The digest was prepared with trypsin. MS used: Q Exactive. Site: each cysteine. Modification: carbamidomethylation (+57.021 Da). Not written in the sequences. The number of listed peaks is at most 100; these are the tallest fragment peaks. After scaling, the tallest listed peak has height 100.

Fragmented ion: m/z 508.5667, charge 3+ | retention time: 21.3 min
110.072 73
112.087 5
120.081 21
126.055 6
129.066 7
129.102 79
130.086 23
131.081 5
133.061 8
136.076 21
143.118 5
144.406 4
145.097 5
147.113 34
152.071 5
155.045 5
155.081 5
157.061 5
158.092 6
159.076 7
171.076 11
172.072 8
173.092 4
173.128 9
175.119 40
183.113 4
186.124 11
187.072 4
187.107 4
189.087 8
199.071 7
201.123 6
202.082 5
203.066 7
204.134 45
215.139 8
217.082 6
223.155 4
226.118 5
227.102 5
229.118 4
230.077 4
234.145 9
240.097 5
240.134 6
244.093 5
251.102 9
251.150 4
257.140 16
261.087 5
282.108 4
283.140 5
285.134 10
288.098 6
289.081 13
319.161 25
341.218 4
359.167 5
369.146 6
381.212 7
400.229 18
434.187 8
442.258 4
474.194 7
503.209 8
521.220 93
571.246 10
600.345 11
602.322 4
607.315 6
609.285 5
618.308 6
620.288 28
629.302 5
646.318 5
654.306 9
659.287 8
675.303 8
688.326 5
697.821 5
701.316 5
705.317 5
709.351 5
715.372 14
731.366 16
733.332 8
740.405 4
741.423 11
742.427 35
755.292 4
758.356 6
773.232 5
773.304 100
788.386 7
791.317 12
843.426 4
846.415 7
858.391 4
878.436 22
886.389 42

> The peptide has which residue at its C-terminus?
The residue is lysine (K).

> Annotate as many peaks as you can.
y1 +K = 147.113, y2 +G = 204.134, y3 +D = 319.161, y4 +D = 434.187, y5 +S = 521.220, y6 +V = 620.288, y12 2+ = 654.306, y13 2+ +S = 697.821, b2 +ES = 217.082, b7 = 791.317, y1-H2O = 129.102, y1-NH3 = 130.086, y2-H2O = 186.124, y2-NH3 = 187.107, y5-H2O = 503.209, b2-H2O = 199.071, b5-H2O = 571.246, b7-H2O = 773.304, b8-H2O = 886.389, a2 = 189.087, internal DRS = 359.167, internal DRSD = 474.194, immonium R-NH3 = 112.087

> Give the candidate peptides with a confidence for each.
ESTDRSDLVSDDGK
Estimated confidence: secure

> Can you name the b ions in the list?
b2 and b7.

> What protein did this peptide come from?
Guanine nucleotide exchange factor MSS4 (RABIF, A0A671YF29), residues 9 to 22.